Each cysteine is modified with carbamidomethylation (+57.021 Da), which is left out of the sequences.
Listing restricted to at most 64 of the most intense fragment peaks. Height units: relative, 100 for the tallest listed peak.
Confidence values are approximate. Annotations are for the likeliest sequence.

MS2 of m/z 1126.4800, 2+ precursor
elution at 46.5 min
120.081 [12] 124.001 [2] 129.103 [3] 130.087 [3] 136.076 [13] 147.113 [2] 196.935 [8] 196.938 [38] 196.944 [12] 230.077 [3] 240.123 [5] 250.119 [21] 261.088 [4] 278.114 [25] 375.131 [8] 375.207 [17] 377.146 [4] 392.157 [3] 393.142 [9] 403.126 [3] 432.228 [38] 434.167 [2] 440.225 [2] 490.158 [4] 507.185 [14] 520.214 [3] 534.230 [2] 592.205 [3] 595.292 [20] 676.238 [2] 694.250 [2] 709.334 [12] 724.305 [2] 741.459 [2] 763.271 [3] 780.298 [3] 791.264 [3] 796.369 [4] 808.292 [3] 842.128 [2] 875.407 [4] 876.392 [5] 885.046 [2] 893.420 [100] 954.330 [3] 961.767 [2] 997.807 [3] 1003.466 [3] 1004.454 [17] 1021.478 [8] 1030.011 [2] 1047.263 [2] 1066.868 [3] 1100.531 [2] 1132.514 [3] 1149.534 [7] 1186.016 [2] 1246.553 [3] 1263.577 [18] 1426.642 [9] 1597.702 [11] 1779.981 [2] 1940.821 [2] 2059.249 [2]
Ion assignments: y8 (893.420) | y4 (432.228) | b2 (278.114) | a2 (250.119) | y5 (595.292) | y11 (1263.577) | y3 (375.207) | y9-NH3 (1004.454) | b4 (507.185) | Y immonium (136.076) | y6 (709.334) | F immonium (120.081) | y14 (1597.702) | y12 (1426.642) | int YND (393.142) | y9 (1021.478) | b3-NH3 (375.131) | y10 (1149.534) | y8-NH3 (876.392) | b2-NH3 (261.088) | int NDF (377.146) | y7 (796.369) | b4-NH3 (490.158) | y8-H2O (875.407) | y10-NH3 (1132.514) | b7-NH3 (808.292) | y1-H2O (129.103) | y11-NH3 (1246.553) | int ND (230.077) | int NYNQ (520.214) | y9-H2O (1003.466) | b3 (392.157) | y1-NH3 (130.087) | int YNQQ (534.230) | b6-NH3 (694.250) | int NDFG (434.167) | y1 (147.113)
Suggested sequence: NYNDFGNYNQQPSNYGPMK at M+1, probability 90%
Formula: C98H135N27O33S
Theoretical neutral mass: 2249.9436 Da
Matched intensity: 78%
Organism: Homo sapiens

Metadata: Sample: Homo sapiens. Sample details: strain: HEK293; material: cells; fraction: 09. Fragmentation | HCD.